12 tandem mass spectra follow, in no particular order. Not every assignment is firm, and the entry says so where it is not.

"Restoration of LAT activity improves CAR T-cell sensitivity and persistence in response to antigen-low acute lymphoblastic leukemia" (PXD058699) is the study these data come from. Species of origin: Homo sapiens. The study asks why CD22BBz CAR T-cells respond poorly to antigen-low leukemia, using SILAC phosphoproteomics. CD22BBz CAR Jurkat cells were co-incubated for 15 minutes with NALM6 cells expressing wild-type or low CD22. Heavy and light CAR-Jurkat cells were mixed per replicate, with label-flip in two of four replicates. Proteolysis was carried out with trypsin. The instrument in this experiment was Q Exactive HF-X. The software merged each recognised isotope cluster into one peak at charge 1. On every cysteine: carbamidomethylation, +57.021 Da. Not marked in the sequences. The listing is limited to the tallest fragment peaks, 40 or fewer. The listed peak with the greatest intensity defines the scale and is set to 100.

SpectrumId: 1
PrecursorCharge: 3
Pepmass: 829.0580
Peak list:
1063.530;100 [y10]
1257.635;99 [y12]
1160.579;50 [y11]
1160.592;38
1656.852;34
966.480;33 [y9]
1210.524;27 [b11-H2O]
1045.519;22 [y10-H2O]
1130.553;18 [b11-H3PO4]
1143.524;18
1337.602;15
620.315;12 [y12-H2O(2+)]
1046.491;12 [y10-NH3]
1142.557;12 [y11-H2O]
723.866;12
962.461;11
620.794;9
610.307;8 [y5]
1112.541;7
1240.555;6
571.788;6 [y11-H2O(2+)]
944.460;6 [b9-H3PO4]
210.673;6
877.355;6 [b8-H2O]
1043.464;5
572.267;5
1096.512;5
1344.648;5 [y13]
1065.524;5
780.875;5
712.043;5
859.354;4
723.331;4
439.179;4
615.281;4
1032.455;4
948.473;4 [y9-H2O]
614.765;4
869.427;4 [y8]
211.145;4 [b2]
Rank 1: IPMT[Phospho]PTSSFVSPPPPTASPHSNR (low) or IPMTPTS[Phospho]SFVSPPPPTASPHSNR (very low) or IPMTPTSS[Phospho]FVSPPPPTASPHSNR (very low) or IPMTPT[Phospho]SSFVSPPPPTASPHSNR (very low)
Source protein: Interferon regulatory factor 2-binding protein 2 (IRF2BP2, Q7Z5L9) | Location: 389-411 | Protein's organism: Homo sapiens

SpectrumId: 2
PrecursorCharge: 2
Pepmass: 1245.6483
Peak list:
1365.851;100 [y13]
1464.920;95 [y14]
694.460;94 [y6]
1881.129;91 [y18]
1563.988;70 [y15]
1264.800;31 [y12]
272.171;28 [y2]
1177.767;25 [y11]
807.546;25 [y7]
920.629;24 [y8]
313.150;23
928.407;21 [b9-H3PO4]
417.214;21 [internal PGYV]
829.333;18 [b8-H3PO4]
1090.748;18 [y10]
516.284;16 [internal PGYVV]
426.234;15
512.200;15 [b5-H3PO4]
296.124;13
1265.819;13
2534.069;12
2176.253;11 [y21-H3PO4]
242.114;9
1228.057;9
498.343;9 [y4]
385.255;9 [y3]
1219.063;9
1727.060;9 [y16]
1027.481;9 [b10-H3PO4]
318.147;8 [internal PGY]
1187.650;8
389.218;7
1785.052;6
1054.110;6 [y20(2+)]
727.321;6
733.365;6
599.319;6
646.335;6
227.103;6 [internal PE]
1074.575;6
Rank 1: SES[Phospho]PEPGYVVTSSGLLLPVLLPR (moderate) or S[Phospho]ESPEPGYVVTSSGLLLPVLLPR (very low)
Source protein: Alsin (ALS2, Q96Q42) | Location: 1462-1484 | Protein's organism: Homo sapiens

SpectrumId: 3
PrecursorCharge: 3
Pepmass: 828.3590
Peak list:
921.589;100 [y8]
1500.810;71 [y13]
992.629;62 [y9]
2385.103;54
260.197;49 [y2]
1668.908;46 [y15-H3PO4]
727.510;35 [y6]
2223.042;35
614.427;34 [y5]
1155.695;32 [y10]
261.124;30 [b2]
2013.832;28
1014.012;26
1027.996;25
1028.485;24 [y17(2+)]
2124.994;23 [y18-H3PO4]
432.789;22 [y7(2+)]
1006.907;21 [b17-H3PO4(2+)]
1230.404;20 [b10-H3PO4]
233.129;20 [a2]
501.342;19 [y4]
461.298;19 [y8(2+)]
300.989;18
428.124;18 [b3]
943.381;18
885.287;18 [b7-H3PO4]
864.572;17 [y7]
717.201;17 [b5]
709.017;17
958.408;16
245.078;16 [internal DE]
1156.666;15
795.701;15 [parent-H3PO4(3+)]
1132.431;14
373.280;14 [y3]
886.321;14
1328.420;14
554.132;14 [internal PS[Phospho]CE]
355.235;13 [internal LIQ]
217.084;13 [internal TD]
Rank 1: YPS[Phospho]CES[Phospho]VTDEYAGHLIQILK (low) or Y[Phospho]PSCES[Phospho]VTDEYAGHLIQILK (low)
Source protein: A-kinase anchor protein 11 (AKAP11, Q9UKA4) | Location: 1335-1354 | Protein's organism: Homo sapiens

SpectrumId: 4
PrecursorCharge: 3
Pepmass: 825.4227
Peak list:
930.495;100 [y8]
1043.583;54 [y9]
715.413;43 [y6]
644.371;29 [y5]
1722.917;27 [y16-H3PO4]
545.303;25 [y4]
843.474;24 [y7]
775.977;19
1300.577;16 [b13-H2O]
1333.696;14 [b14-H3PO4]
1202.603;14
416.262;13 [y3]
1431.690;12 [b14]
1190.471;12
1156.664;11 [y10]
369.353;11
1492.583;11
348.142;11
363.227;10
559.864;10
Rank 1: VLGSEPAPVS[Phospho]AETLLSQAVEQLR (low) or VLGS[Phospho]EPAPVSAETLLSQAVEQLR (low)
Source protein: Pleckstrin homology domain-containing family O member 2 (PLEKHO2, Q8TD55) | Location: 430-452 | Protein's organism: Homo sapiens

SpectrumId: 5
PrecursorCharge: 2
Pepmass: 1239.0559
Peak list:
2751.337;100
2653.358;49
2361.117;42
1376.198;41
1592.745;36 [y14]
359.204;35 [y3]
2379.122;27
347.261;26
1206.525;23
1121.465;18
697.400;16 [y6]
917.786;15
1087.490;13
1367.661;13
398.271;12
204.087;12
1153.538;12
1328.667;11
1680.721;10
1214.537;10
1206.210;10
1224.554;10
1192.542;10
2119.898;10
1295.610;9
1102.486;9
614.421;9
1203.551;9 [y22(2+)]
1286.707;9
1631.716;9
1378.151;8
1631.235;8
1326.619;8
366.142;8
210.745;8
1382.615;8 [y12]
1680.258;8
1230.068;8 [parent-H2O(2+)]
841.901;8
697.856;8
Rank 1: AEGGQGEQQPLSGSWTS[Phospho]PQLPSR (low) or AEGGQGEQQPLSGSWT[Phospho]SPQLPSR (very low)

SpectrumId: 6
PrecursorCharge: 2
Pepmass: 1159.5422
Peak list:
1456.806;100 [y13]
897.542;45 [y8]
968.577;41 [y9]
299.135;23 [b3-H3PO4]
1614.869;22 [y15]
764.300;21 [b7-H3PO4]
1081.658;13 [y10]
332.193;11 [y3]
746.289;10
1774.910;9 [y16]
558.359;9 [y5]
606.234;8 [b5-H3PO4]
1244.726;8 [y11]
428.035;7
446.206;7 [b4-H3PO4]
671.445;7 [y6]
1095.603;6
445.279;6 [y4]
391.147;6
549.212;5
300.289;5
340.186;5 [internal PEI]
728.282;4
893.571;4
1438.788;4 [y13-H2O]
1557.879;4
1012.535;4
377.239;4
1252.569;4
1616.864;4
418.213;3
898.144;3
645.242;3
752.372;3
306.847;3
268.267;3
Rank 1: T[Phospho]NTFCGTPDYIAPEILLGQK (low) or TNT[Phospho]FCGTPDYIAPEILLGQK (very low)
Source protein: Protein kinase C theta type (PRKCQ, Q04759) | Location: 536-555 | Protein's organism: Homo sapiens

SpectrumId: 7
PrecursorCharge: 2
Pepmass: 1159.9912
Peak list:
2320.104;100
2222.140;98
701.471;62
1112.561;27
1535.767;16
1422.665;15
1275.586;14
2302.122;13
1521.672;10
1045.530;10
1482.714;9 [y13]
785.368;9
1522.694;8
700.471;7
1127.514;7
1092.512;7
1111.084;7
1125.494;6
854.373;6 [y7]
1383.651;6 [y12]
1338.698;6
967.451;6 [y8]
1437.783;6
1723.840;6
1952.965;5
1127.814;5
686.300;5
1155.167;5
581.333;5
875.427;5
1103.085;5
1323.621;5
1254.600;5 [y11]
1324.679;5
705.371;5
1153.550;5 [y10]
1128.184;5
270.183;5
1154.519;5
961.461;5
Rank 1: ECSEAMEVETSVISIDS[Phospho]PQK (moderate) or ECSEAMEVETSVIS[Phospho]IDSPQK (very low)
Source protein: TP53-binding protein 1 (TP53BP1, Q12888) | Location: 711-730 | Protein's organism: Homo sapiens

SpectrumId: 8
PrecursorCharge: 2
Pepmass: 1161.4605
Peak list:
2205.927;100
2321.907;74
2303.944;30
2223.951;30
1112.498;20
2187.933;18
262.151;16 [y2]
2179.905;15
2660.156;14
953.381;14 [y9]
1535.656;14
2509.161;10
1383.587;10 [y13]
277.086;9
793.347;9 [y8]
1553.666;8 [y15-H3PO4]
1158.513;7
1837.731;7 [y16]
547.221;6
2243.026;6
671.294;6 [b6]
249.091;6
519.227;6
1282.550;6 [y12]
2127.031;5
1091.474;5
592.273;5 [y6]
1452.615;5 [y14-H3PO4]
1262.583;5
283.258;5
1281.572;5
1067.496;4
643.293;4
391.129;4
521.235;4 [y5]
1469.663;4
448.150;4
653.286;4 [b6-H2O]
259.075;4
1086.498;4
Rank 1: GPGSWWTS[Phospho]TESLCSNASGDSR (high) or GPGSWWT[Phospho]STESLCSNASGDSR (very low)
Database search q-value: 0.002 | Source protein: KN motif and ankyrin repeat domain-containing protein 2 (KANK2, Q63ZY3) | Location: 76-96 | Protein's organism: Homo sapiens

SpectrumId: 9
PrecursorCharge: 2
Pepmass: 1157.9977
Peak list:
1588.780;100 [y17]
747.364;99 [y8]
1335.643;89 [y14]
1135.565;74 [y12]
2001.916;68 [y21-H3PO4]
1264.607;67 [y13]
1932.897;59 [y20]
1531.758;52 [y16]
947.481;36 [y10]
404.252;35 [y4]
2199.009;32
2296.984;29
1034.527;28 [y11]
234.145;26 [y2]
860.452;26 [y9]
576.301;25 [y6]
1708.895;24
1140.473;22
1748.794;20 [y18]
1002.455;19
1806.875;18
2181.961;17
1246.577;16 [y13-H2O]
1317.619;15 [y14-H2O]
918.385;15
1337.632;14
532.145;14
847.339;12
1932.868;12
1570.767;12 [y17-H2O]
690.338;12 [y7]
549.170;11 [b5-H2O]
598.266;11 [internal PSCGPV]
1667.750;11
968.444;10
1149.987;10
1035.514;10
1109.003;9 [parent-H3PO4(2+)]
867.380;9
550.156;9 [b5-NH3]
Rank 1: QSS[Phospho]PSCGPVAETSSIGNGDGISK (moderate) or QS[Phospho]SPSCGPVAETSSIGNGDGISK (very low)
Source protein: Mitogen-activated protein kinase kinase kinase kinase 5 (MAP4K5, Q9Y4K4) | Location: 432-454 | Protein's organism: Homo sapiens

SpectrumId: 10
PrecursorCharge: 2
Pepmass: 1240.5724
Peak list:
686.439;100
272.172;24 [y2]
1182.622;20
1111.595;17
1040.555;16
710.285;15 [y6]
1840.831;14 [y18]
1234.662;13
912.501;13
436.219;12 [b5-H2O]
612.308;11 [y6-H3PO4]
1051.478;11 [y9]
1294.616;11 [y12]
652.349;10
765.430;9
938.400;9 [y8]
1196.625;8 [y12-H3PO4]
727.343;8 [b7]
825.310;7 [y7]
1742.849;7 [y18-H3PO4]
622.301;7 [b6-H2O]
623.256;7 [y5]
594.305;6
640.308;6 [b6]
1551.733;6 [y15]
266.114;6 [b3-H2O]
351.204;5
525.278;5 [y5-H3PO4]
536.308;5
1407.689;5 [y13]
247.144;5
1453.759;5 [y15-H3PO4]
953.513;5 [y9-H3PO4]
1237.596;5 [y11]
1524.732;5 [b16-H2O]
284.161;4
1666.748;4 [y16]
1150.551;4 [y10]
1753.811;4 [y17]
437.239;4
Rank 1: EGPLGWSSDGSLGSVLLDSPSS[Phospho]PR (high) or EGPLGWSSDGSLGSVLLDSPS[Phospho]SPR (very low)
Source protein: LIM domain-containing protein 1 (LIMD1, Q9UGP4) | Location: 403-426 | Protein's organism: Homo sapiens

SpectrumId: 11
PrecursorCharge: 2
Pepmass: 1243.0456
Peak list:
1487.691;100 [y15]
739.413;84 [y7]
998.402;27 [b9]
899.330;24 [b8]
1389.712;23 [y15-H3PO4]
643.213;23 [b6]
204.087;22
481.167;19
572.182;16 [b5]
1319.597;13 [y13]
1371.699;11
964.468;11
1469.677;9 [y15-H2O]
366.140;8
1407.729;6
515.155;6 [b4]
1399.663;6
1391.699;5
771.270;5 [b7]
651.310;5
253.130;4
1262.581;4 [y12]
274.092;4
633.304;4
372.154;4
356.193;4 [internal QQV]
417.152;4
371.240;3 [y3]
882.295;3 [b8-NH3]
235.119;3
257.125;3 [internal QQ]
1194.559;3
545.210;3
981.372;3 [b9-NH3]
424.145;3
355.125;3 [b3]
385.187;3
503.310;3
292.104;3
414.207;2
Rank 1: [Gln->pyro-Glu]-QENCGAQQVPAGPGTST[Phospho]PPSSPVR (low) or [Gln->pyro-Glu]-QENCGAQQVPAGPGTS[Phospho]TPPSSPVR (very low) or [Gln->pyro-Glu]-QENCGAQQVPAGPGT[Phospho]STPPSSPVR (very low)
Source protein: tRNA-dihydrouridine(47) synthase [NAD(P)(+)]-like (DUS3L, Q96G46) | Location: 257-280 | Protein's organism: Homo sapiens

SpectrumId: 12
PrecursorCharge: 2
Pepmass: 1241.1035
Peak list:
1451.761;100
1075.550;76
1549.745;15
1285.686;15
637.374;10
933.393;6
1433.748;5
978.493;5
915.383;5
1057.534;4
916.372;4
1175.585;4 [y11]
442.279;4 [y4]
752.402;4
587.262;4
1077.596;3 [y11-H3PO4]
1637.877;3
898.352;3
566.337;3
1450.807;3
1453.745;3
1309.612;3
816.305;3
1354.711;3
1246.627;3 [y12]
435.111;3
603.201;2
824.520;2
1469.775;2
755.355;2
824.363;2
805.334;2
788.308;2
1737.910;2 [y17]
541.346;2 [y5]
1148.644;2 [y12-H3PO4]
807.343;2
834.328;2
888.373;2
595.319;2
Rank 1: LSEGEGNGPPPTVAPSS[Phospho]PSVVPVAR (low) or LSEGEGNGPPPTVAPSSPS[Phospho]VVPVAR (very low) or LSEGEGNGPPPTVAPS[Phospho]SPSVVPVAR (very low)